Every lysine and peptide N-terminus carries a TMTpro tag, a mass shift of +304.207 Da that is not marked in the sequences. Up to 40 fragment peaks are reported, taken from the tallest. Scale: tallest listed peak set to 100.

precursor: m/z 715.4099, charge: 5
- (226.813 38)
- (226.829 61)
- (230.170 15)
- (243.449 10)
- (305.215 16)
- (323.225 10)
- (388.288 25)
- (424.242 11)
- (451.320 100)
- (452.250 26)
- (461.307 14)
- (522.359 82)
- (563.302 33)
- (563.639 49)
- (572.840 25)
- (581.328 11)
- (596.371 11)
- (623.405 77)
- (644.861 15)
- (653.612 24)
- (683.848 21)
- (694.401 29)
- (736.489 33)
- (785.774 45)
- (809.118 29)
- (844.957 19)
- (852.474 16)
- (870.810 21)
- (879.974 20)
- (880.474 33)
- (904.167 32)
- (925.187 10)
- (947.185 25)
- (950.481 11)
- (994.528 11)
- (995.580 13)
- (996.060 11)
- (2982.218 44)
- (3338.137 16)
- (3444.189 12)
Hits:
#1 M[+15.9949]PYKGSVENGAYKAQGVQLTAK: 99%
Mods: oxidation on M1; Molecular formula: C135[13C]28H266N32[15N]8O45S; Error: -1.3 ppm; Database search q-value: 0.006; Precursor neutral mass: 3572.013 Da
Ion assignments: 451.320 y1; 522.359 y2; 623.405 y3; 736.489 y4; 452.250 b1; 572.840 b4²⁺; 644.861 b6²⁺; 694.401 b7²⁺; 879.974 b11²⁺; 809.118 b14³⁺; 870.810 b16³⁺; 596.371 internal YK; 305.215 whole tag; 880.474 b11²⁺ iso1

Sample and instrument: Digestion of the proteins employed trypsin. Tandem mass spectra were obtained on Orbitrap Fusion Lumos.